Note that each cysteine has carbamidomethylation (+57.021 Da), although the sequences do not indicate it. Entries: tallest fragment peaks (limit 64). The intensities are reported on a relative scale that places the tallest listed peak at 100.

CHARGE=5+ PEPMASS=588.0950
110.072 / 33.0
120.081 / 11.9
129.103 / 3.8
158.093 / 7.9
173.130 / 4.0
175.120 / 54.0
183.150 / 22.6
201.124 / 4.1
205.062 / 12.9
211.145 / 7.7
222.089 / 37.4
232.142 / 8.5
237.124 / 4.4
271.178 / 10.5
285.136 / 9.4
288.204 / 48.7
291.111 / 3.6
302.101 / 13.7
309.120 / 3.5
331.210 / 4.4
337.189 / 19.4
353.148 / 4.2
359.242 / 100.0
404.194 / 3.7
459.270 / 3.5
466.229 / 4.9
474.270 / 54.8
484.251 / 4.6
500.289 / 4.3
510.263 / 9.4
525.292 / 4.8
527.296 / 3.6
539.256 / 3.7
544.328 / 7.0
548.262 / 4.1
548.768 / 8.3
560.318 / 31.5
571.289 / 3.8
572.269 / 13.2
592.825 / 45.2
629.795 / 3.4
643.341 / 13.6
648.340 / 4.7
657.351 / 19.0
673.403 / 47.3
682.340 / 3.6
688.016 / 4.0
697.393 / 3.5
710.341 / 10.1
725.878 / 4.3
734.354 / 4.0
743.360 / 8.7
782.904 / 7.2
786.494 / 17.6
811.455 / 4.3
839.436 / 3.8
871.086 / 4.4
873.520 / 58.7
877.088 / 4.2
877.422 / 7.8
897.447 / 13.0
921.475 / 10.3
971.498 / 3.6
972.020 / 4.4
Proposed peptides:
* PPLSDAEFHTYLNHEGQLSRPEELR picked at isotope +1 (high, 90%)
Modifications: none | Elemental formula: C129H195N37O42 | Calculated monoisotopic mass: 2934.4260 Da | Share of listed intensity explained: 37% | Protein: TBC1 domain family member 25 (TBC1D25, Q3MII6) | Residues: 197-221 | Species: Homo sapiens
Annotated peaks: y1 at 175.120 | y2 at 288.204 | y5 at 643.341 | y8^2 at 500.289 | y10^2 at 592.825 | y11^2 at 657.351 | y12^2 at 725.878 | y12^3 at 484.251 | y13^2 at 782.904 | y14^2 at 839.436 | y16^2 at 971.498 | b5 at 510.263 | b7 at 710.341 | b10^2 at 548.262 | b11^2 at 629.795 | b13^2 at 743.360 | y1-NH3 at 158.093 | y2-NH3 at 271.178 | y11-H2O^2 at 648.340 | b10-H2O^2 at 539.256 | b13-H2O^2 at 734.354 | a7 at 682.340 | imm. H at 110.072 | imm. F at 120.081 | b10^2 M+1 at 548.768

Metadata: Organism of origin: Homo sapiens. Proteins were cut into peptides with trypsin. Frag. method: HCD.